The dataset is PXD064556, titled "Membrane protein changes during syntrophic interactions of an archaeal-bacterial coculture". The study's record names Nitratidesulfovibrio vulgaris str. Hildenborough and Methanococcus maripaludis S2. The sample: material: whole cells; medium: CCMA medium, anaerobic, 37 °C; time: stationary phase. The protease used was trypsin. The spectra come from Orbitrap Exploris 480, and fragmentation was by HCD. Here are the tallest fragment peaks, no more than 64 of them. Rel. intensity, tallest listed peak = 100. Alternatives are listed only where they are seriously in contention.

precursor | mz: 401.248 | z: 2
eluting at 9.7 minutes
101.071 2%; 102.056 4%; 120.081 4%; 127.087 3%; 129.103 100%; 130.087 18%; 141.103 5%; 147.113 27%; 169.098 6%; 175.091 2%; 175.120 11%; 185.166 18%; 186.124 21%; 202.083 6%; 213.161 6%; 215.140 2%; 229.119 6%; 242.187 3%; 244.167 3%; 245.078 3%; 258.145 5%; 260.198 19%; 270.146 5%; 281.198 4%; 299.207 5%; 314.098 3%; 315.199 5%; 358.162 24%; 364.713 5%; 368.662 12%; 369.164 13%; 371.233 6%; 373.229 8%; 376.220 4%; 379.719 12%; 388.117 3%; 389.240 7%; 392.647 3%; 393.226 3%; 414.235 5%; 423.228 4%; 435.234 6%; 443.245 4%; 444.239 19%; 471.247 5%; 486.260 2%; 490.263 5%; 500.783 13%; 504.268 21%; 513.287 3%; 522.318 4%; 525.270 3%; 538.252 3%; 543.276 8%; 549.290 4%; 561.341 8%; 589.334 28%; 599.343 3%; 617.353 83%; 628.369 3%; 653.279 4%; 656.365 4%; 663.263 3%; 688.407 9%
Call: LVVNTQK (0.95)
Modified residues: none
Protein: Indolepyruvate oxidoreductase subunit beta 2 (iorB2, Q6LZB5)
Protein positions: 90-96
Observed mass: 800.481 Da
Residues the ladder does not order: T5-Q6
Marked peaks: immonium Q 101.071, y1-H2O 129.103, y1-NH3 130.087, y1 147.113, a2 185.166, b2 213.161, y2-NH3 258.145, y3 376.220, y4 490.263, y5 589.334, y6 688.407